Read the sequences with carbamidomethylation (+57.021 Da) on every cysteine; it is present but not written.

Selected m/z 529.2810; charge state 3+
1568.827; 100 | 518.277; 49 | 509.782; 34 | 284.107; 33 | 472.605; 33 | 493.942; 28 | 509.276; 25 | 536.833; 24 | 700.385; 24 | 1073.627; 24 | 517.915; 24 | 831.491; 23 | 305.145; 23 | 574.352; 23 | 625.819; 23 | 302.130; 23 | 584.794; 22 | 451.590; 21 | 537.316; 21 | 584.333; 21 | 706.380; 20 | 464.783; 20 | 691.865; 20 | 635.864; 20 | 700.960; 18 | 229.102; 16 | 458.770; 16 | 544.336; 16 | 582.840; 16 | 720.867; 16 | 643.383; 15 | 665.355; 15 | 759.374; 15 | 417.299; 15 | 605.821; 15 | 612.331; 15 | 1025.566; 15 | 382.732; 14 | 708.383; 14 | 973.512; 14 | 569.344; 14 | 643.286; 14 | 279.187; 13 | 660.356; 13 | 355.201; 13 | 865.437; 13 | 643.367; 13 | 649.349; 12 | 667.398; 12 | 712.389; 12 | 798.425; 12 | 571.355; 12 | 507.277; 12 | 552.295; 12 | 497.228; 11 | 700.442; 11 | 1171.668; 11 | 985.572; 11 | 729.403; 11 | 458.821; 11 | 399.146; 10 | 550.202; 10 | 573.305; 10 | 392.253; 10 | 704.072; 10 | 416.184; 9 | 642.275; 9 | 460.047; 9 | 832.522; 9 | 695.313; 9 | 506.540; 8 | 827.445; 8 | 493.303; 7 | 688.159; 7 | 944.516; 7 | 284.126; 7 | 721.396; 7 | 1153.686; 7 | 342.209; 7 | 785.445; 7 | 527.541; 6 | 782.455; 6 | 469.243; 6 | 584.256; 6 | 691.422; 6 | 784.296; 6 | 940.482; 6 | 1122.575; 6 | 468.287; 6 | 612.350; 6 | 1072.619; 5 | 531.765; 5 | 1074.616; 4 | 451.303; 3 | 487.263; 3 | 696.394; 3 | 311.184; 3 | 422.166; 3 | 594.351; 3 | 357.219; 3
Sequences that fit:
#1 WNNVSGPEKIDAKK | highly likely
Elemental formula: C70H112N20O22
Monoisotopic mass: 1584.8260 Da
Error: -3.0 ppm
Intensity explained: 14%
Cleavages seen: 8 of 13
Observed mass: 1584.821 Da
Order not shown by the fragments: E8-K9, I10-K14
Fragment ions: 284.107 -> b2-NH3, 464.783 -> y8^2, 574.352 -> y5, 584.256 -> b5-NH3, 643.367 -> y12^2, 691.865 -> y13-NH3^2, 700.385 -> y13^2, 831.491 -> y7, 985.572 -> y9, 1072.619 -> y10, 1153.686 -> y11-H2O, 1171.668 -> y11

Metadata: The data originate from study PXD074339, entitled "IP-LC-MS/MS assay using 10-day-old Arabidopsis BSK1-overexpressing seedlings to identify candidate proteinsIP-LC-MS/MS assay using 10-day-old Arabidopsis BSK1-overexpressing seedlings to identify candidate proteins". Organism of origin: Arabidopsis thaliana. Digestion was done with trypsin. The instrument in this experiment was timsTOF Pro; ions were fragmented by CID.